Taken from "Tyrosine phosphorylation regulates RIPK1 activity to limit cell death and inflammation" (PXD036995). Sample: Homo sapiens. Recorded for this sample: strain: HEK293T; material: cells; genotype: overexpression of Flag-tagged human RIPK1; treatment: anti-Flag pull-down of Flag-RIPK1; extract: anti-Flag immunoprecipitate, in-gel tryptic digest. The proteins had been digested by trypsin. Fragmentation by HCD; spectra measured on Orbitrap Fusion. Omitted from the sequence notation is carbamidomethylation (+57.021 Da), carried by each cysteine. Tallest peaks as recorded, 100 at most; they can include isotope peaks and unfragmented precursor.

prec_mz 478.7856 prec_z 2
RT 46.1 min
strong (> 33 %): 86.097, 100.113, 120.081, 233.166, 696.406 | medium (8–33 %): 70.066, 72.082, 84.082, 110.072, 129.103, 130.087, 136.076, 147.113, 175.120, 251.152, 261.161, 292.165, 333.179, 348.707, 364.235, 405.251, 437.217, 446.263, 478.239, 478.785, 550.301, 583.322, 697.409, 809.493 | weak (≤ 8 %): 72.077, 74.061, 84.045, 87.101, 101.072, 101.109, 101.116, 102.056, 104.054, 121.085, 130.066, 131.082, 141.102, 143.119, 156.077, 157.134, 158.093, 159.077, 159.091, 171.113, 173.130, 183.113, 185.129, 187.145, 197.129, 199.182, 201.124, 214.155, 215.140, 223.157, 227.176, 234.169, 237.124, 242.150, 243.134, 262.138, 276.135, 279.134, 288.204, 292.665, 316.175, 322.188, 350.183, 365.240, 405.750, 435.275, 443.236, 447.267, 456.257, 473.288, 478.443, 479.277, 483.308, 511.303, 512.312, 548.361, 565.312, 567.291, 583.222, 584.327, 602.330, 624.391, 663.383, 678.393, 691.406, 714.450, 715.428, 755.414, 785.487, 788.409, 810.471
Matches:
- FLLHLADK (confident, 99%)
Modified residues: none
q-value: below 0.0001
Source protein: NEDD4-binding protein 1 (N4BP1, O75113)
Location: 707-714
Taxon: Homo sapiens
Observed mass: 955.557 Da
Order not fixed by the main ion series: none
Peak assignments:
y1 +K: 147.11
y2 +D: 262.14
y3 +A: 333.18
y4 +L: 446.26
y5 +H: 583.32
y5++: 292.17
y6 +L: 696.41
y6++: 348.71
y7 +L: 809.49
y7++: 405.25
b2 +FL: 261.16
b4 +LH: 511.30
b5 +L: 624.39
y1-H2O: 129.10
y1-NH3: 130.09
y5-H2O: 565.31
y6-H2O: 678.39
a2: 233.17
a4: 483.31
p++: 478.79
internal LA-CO: 157.13
internal LA: 185.13
internal LL-CO: 199.18
internal LH-CO: 223.16
internal LL: 227.18
internal LH: 251.15
internal HLA: 322.19
internal LLH: 364.24
internal LHLA: 435.28
internal HLAD: 437.22
imm. K-NH3: 84.08
imm. L/I: 86.10
imm. K: 101.11
imm. H: 110.07
imm. F: 120.08
imm. L/I iso1: 87.10
imm. F iso1: 121.09
a2 iso1: 234.17
y5++ iso1: 292.67
internal LLH iso1: 365.24
y7++ iso1: 405.75
y4 iso1: 447.27
y5 iso1: 584.33
y6 iso1: 697.41